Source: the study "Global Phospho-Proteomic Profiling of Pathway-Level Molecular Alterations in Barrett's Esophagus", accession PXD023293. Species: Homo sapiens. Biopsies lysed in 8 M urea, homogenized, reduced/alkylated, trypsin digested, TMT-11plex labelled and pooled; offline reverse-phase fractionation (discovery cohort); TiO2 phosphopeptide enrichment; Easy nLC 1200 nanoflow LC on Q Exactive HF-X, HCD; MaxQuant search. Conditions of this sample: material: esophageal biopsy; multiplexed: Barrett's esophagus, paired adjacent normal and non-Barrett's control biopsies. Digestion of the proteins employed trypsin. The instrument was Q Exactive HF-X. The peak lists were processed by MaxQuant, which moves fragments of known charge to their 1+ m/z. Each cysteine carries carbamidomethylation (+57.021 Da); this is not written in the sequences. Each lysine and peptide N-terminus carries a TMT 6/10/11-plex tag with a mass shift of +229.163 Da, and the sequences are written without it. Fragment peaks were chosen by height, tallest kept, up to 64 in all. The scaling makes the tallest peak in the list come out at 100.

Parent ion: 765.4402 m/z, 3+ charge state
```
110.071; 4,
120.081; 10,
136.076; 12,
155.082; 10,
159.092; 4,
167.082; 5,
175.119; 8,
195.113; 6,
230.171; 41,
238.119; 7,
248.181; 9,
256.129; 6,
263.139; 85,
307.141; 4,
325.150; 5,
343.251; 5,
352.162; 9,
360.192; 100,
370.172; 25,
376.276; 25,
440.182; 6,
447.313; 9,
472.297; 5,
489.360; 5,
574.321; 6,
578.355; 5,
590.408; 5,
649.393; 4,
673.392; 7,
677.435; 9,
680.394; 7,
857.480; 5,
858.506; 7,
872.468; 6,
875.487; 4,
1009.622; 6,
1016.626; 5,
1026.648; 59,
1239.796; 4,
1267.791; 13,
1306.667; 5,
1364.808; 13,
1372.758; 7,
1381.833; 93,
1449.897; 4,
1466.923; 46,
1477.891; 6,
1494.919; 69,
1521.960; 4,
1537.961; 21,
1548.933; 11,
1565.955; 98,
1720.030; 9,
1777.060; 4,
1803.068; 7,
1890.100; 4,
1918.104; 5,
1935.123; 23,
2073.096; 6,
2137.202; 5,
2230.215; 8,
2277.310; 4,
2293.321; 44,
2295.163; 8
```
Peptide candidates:
1. RKPADLQNLAPGTNPPF: 99%
Molecular formula: C98[13C]8H170N26[15N]2O28 | Precursor error: +1.7 ppm | Protein match: Chloride intracellular channel protein 6 (CLIC6, Q96NY7) | Location: 513-529 | Organism: Homo sapiens | Measured neutral mass: 2293.299 Da | Specificity: one end was not made by the enzyme | Order not shown by the fragments: R1-D5, L6-Q7, P11-G12, T13-N14, P16-F17
Assignments:
F immonium	120.081
int. PG	155.082
int. PP	195.113
whole tag	230.171
int. PGT-H2O	238.119
int. PGT	256.129
y2+	263.139
y3+	360.192
int. PGTN	370.172
b4-H2O++	447.313
b5-NH3+	1009.622
b5+	1026.648
a7+	1239.796
b7+	1267.791
b8-NH3+	1364.808
b8+	1381.833
a9+	1466.923
b9-NH3+	1477.891
b9+	1494.919
a10+	1537.961
b10-NH3+	1548.933
b10+	1565.955
b12+	1720.030
b13-H2O+	1803.068
b14-NH3+	1918.104
b14+	1935.123